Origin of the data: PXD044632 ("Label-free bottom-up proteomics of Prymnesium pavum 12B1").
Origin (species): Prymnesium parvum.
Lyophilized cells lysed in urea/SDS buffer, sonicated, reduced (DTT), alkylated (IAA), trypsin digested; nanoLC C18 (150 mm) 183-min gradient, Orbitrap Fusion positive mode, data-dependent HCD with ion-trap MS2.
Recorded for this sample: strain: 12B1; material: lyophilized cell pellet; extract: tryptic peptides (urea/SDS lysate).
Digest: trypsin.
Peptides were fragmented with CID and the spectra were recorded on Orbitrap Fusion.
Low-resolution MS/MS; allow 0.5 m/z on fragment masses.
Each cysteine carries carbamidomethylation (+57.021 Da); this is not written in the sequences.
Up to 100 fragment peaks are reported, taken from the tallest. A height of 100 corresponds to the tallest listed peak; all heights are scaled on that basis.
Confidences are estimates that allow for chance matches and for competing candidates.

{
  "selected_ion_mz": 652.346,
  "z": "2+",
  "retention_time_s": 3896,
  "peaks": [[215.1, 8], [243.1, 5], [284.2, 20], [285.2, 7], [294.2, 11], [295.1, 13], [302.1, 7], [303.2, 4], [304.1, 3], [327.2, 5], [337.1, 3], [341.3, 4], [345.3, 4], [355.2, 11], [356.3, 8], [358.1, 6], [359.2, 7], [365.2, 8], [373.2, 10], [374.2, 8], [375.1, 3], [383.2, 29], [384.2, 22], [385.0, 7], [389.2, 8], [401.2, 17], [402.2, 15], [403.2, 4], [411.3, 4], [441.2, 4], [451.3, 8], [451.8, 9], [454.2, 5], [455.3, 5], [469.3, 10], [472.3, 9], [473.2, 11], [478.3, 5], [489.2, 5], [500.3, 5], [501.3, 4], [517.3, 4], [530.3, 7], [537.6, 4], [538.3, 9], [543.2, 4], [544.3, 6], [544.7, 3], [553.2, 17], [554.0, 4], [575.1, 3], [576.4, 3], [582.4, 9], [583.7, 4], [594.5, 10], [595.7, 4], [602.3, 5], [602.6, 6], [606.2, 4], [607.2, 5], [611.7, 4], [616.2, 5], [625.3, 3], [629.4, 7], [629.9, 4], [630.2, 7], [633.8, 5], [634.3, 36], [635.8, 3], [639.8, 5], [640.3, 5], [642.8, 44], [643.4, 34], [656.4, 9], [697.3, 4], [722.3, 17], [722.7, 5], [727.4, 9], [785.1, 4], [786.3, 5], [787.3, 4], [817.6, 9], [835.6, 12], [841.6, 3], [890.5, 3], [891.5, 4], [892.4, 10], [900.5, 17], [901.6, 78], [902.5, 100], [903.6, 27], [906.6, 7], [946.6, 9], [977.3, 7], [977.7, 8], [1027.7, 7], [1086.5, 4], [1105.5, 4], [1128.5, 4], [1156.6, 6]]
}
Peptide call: VVQAALDEIM[+15.9949]AK, probability 99%
Formula: C56H98N14O19S; Theoretical neutral mass: 1302.6853 Da; Intensity explained: 16%; Backbone bonds with an ion: 9 of 11; Order not fixed by the main ion series: A11-K12
Fragment annotation: {"327.2": "b3", "365.2": "y3", "441.2": "a5", "451.3": "b5-H2O", "469.3": "b5", "478.3": "y4", "553.2": "y10++", "582.4": "b6", "607.2": "y5", "643.4": "parent-H2O++", "697.3": "b7", "722.3": "y6", "835.6": "y7", "906.6": "y8", "977.7": "y9", "1086.5": "b10", "1105.5": "y10"}